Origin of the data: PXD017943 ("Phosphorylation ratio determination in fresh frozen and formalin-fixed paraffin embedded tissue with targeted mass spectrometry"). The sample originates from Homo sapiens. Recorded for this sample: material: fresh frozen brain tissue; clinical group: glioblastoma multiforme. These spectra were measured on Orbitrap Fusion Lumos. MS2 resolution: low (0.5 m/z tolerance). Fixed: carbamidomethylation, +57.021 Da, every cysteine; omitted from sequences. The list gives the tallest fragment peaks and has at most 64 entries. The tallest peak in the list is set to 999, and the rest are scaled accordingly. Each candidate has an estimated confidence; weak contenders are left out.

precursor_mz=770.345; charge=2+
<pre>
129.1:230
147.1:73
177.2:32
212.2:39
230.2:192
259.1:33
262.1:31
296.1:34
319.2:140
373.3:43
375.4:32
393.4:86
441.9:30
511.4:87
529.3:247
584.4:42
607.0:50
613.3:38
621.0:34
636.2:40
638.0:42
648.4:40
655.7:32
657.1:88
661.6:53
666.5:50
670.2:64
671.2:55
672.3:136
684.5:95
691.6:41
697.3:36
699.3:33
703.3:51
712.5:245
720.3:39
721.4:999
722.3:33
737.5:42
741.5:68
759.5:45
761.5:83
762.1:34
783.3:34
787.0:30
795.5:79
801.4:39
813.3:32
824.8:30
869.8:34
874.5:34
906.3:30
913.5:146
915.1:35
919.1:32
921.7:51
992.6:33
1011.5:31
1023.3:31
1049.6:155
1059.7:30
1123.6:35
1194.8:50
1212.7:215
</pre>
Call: TKYGS[Phospho]QEHPIGDK (firm, 99%)
Formula: C63H99N18O25P; Explained intensity: 59%; Bonds covered: 8 of 12; Protein: Ras GTPase-activating protein 3 (RASA3, Q14644); Position in protein: 805-817; Species: Homo sapiens
Annotation:
m/z 147.1: y1
m/z 262.1: y2
m/z 319.2: y3
m/z 529.3: y5
m/z 666.5: y6
m/z 795.5: y7
m/z 230.2: b2
m/z 393.4: b3
m/z 874.5: b7
m/z 1011.5: b8
m/z 129.1: y1-18
m/z 511.4: y5-18
m/z 992.6: y9-98
m/z 1049.6: y10-98
m/z 1212.7: y11-98
m/z 212.2: b2-18
m/z 375.4: b3-18
m/z 913.5: b8-98
m/z 1123.6: b10-98
m/z 721.4: parent-98^2
m/z 761.5: parent-18^2